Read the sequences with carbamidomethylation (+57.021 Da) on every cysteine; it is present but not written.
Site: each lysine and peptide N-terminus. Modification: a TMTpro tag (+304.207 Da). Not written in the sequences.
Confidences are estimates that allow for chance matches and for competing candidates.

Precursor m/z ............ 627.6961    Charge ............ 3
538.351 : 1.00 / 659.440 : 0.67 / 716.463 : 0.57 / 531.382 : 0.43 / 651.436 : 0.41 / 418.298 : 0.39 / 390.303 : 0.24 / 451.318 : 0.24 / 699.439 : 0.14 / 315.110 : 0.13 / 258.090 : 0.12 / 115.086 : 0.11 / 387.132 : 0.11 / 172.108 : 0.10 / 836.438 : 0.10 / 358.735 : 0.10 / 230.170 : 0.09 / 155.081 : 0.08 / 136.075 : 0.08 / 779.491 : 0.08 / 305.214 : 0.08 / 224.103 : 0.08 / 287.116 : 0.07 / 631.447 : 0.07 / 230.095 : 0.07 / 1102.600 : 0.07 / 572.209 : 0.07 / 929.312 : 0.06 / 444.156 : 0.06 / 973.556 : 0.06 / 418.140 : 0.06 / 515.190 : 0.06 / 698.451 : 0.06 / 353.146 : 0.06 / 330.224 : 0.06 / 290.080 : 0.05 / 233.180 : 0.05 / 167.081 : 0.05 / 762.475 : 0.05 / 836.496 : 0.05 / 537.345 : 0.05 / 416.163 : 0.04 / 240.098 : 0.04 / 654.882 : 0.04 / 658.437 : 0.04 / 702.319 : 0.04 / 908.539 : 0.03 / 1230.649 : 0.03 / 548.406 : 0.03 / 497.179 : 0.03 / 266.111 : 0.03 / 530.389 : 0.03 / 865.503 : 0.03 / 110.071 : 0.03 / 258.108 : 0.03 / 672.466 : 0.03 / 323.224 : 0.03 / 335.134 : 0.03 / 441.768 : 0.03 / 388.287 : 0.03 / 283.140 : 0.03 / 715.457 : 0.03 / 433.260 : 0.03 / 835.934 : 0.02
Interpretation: ILQGPCEQISK
Match probability: 0.99
Formula: C70[13C]14H143N17[15N]4O24S | Calculated mass: 1880.0687 Da | Cleavages seen: 9 of 10 | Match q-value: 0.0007 | Protein match: Ras association domain-containing protein 2 (RASSF2, P50749) | Taxon: Homo sapiens
Assignments:
- 538.351: y2
- 659.440: b3
- 716.463: b4
- 531.382: b2
- 651.436: y3
- 418.298: b1
- 390.303: a1
- 451.318: y1
- 699.439: b4-NH3
- 315.110: GPC internal
- 258.090: PC internal
- 387.132: PCE internal
- 155.081: GP internal
- 779.491: y4
- 305.214: intact tag
- 631.447: a3
- 230.095: PC-CO internal
- 1102.600: b7
- 444.156: GPCE internal
- 973.556: b6
- 418.140: CEQ internal
- 515.190: PCEQ internal
- 698.451: b4-H2O
- 290.080: CE internal
- 762.475: y4-NH3
- 240.098: EQ-H2O internal
- 908.539: y5
- 1230.649: b8
- 258.108: EQ internal
- 283.140: QGP internal

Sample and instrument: The sample originates from Homo sapiens. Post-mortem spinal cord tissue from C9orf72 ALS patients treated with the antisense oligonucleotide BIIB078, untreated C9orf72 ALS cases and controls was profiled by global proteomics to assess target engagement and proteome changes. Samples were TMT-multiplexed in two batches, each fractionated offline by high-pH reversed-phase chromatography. Sample conditions: run type: fraction series; material: spinal cord tissue; extract: high-pH reversed-phase peptide fraction; fraction: 05. The enzyme used for digestion was trypsin. The instrument in this experiment was Orbitrap Astral; ions were fragmented by HCD.